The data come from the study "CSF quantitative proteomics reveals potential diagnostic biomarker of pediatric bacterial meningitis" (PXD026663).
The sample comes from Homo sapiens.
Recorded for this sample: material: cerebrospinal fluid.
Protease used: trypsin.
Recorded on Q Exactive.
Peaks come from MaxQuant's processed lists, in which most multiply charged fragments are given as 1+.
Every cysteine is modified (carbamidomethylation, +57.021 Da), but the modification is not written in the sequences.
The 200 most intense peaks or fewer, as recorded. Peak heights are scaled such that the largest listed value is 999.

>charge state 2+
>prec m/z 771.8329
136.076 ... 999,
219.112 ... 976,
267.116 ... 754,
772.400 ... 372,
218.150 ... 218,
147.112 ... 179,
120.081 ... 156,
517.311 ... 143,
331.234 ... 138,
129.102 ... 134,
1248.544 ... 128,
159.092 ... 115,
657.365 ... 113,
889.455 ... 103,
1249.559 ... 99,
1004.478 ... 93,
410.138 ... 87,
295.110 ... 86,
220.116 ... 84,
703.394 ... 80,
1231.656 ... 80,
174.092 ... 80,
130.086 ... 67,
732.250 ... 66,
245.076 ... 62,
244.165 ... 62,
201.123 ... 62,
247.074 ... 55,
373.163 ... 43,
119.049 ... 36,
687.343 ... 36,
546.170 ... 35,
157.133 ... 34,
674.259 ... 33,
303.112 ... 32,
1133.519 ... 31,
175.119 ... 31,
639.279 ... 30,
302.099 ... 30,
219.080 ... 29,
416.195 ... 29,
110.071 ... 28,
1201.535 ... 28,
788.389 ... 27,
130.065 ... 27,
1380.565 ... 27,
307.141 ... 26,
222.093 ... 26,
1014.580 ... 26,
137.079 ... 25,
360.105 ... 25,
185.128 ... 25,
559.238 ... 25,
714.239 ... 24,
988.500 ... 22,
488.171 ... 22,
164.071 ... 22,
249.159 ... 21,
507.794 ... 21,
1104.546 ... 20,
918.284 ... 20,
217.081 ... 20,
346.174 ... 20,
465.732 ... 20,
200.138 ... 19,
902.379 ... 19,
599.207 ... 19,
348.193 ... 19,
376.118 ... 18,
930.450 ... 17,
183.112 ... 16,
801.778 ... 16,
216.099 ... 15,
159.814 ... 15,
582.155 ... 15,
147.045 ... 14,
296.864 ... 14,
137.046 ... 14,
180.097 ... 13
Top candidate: YMDEDGEWWIAK
Estimated confidence: 99%
Chemical formula: C71H95N15O22S; Backbone bonds with an ion: 9 of 11; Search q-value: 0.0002; From protein: Cysteine-rich secretory protein LCCL domain-containing 1 (CRISPLD1, Q9H336); Protein positions: 39-50; Organism: Homo sapiens; Observed mass: 1541.651 Da
What each peak is:
immonium Y 136.08
a(2) 267.12
y(2) 218.15
y(1) 147.11
y(4) 517.31
y(3) 331.23
y(1)-H2O 129.10
y(10) 1248.54
immonium W 159.09
y(7) 889.46
y(8) 1004.48
b(3) 410.14
b(2) 295.11
y(5) 703.39
y(1)-NH3 130.09
int. DE 245.08
y(2)-NH3 201.12
int. MD 247.07
int. WW 373.16
int. IA-CO 157.13
y(9) 1133.52
int. EDG 302.10
int. MD-CO 219.08
immonium Y+i 137.08
int. DED 360.11
int. IA 185.13
int. DE-CO 217.08
y(2)-H2O 200.14
int. MDE 376.12